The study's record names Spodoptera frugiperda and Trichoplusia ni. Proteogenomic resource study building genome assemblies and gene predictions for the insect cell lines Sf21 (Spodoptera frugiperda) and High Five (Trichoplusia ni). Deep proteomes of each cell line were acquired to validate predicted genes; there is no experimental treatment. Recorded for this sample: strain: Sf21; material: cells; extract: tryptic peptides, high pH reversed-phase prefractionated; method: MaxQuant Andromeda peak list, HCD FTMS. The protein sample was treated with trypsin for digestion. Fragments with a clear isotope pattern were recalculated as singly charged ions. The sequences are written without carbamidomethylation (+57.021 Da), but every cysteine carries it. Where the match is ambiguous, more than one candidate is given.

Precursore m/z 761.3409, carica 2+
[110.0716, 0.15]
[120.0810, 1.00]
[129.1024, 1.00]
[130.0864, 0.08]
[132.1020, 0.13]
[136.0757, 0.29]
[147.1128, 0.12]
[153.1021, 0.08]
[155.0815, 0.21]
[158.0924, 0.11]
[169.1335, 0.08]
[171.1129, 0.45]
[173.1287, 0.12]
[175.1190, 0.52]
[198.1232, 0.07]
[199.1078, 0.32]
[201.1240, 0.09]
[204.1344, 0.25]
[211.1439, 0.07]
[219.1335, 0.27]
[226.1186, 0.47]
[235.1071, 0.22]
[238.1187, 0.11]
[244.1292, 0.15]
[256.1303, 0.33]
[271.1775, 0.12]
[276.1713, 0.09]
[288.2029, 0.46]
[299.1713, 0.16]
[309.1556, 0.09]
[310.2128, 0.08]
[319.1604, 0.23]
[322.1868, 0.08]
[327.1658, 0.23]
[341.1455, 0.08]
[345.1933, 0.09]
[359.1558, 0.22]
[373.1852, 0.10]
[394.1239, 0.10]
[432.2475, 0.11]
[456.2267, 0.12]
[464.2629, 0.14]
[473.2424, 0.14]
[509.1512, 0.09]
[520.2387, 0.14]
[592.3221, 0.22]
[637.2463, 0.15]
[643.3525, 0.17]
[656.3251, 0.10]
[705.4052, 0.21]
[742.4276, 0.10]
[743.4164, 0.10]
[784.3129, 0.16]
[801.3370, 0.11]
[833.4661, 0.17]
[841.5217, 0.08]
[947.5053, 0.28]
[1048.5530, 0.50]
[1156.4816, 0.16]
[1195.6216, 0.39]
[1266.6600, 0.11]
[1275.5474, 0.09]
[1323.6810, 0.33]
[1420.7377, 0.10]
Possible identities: {"KDDYDFKEDFSL": "almost certain, 99%"}
Elemental formula: C69H96N14O25
Matched intensity: 27%
Bonds covered: 7 of 11
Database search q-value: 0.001
Precursor neutral mass: 1520.667 Da
Order not shown by the fragments: K1-D2, Y4-D5, K7-D9
Annotated peaks:
132.1020	y1
219.1335	y2
244.1292	b2
359.1558	b3
637.2463	b5
784.3129	b6
1156.4816	b9
201.1240	y2-H2O
226.1186	b2-H2O
341.1455	b3-H2O
394.1239	internal DDY
509.1512	internal DDYD
520.2387	internal DFKE
120.0810	imm F
136.0757	imm Y